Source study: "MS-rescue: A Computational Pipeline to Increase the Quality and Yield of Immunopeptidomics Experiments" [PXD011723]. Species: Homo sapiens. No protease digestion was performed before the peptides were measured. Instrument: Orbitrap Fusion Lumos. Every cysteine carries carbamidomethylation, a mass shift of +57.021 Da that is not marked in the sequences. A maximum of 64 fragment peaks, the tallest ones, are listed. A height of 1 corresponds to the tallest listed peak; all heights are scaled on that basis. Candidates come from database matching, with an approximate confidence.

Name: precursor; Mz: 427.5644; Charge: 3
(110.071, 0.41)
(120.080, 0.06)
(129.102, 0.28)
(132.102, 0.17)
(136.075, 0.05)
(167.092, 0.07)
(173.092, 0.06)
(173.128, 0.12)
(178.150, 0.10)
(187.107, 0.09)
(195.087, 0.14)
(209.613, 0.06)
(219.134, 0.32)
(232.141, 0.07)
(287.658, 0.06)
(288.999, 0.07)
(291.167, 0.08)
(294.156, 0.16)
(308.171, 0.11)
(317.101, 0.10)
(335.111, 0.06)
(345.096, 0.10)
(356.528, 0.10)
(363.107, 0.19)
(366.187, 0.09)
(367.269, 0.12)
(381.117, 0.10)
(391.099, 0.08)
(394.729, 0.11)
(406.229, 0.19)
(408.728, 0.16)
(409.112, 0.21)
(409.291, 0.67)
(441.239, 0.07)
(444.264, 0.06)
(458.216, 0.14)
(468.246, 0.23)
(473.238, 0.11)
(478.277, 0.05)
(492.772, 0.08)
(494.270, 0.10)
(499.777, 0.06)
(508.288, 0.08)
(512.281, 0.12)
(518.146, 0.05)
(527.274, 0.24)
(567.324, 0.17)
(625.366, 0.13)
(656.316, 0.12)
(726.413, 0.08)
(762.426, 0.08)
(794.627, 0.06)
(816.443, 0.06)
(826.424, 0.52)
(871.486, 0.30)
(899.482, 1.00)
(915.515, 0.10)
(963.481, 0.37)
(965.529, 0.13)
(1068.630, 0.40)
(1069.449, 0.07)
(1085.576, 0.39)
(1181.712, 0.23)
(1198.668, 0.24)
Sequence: M(+15.99)PRGPTLGHVSL
ID confidence: high
Mods: oxidation on M1 | Monoisotopic mass: 1279.6707 Da | Mass error: +0.5 ppm | Intensity explained: 44% | Cleavages seen: 9 of 11 | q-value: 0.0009 | Precursor neutral mass: 1279.671 Da | Residues the ladder does not order: P2-G4
Explained peaks: b9-CH4SO = 899.482, b8 = 826.424, immonium H = 110.071, b11-CH4SO = 1085.576, b9 = 963.481, y2 = 219.134, parent-CH4SO^3+ = 406.229, y1 = 132.102, y11^2+ = 567.324, int. GHV = 294.156, b4 = 458.216, y6 = 625.366, b6 = 656.316, y5 = 512.281, int. LGH = 308.171, b9-H2O^2+ = 473.238, y5-H2O = 494.270, y7 = 726.413, b8-CH4SO = 762.426